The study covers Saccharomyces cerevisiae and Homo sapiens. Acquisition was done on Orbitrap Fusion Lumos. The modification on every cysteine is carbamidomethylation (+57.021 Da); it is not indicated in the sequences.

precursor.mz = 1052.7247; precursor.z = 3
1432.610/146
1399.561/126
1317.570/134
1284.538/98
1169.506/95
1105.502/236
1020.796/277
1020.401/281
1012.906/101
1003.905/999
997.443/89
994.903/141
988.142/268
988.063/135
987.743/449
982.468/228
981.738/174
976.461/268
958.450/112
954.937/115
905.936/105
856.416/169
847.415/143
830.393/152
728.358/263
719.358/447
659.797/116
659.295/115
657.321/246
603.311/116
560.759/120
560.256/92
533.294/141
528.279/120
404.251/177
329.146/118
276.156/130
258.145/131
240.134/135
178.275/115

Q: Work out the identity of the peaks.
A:
* 276.16 = y2
* 404.25 = y3
* 533.29 = y4
* 719.36 = y6
* 847.42 = y7
* 976.46 = y8
* 1105.50 = y9
* 528.28 = b5
* 657.32 = b6
* 728.36 = b7
* 856.42 = b8
* 258.15 = y2-H2O
* 830.39 = y7-NH3
* 958.45 = y8-H2O
* 659.30 = y11-H3PO4^2+
* 1432.61 = y12-H3PO4
* 1169.51 = b11-H3PO4
* 1284.54 = b12-H3PO4
* 1399.56 = b13-H3PO4
* 329.15 = AQE internal
* 659.80 = y11-H3PO4^2+ M+1

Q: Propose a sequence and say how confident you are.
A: {"KAQEAEAQS(+79.97)EDDDEDT(+79.97)EEEQGEEKEK": "confident"}

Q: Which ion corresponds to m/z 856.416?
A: The peak at m/z 856.416 is the ion b8, which here means the first 8 residues (KAQEAEAQ), charge 1+.

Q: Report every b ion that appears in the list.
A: b5, b6, b7 and b8.

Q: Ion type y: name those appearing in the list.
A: y2, y3, y4, y6, y7, y8 and y9.

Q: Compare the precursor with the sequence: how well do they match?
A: The calculated m/z equals 1052.7240; accordingly, the error equals +0.7 ppm.